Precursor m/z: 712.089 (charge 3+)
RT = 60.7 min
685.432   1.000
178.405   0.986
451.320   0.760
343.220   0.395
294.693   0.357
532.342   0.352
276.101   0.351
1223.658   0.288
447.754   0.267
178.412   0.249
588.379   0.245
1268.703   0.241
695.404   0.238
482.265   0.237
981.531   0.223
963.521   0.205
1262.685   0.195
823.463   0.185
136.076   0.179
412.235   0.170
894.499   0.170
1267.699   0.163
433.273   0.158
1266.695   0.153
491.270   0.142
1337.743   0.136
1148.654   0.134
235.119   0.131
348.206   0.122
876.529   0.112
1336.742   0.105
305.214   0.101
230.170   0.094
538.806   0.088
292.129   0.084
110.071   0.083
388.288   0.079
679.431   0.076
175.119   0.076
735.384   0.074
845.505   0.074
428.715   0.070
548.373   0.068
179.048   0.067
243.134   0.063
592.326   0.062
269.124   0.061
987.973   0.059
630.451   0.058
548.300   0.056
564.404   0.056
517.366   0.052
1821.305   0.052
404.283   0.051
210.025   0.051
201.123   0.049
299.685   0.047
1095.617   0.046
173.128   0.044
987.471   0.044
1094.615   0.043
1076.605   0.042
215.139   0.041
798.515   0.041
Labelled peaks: 110.071 [Imm-H], 136.076 [Imm-Y], 173.128 [internal-SL-CO], 201.123 [internal-SL], 215.139 [internal-LE-CO], 235.119 [internal-PH], 243.134 [internal-LE], 292.129 [internal-YQ], 294.693 [y2++], 305.214 [whole tag], 343.220 [y3++], 433.273 [b1], 451.320 [y1], 532.342 [b2], 588.379 [y2], 685.432 [y3], 695.404 [b3], 798.515 [y4], 823.463 [b4], 894.499 [b5], 963.521 [b6-H2O], 981.531 [b6], 1076.605 [b7-H2O], 1094.615 [b7], 1095.617 [b7 iso1], 1223.658 [b8], 1336.742 [b9], 1337.743 [b9 iso1]
Putative IDs:
1. (tmtpro)-QVYQASLELIPHK(tmtpro) (secure)
Modified residues: a TMTpro tag on the N-terminus and a TMTpro tag on K13
Monoisotopic mass: 2133.2443 Da
Share of listed intensity explained: 54%
Protein: Crooked neck-like protein 1 (CRNKL1, Q9BZJ0)
Taxon: Homo sapiens
Observed mass: 2133.245 Da
Residues whose order the peaks leave open: none

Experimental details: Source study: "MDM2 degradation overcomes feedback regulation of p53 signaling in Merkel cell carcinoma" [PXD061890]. Sample organism: Homo sapiens. Enzyme used for proteolysis: trypsin. Which instrument and fragmentation? Orbitrap Fusion Lumos and HCD.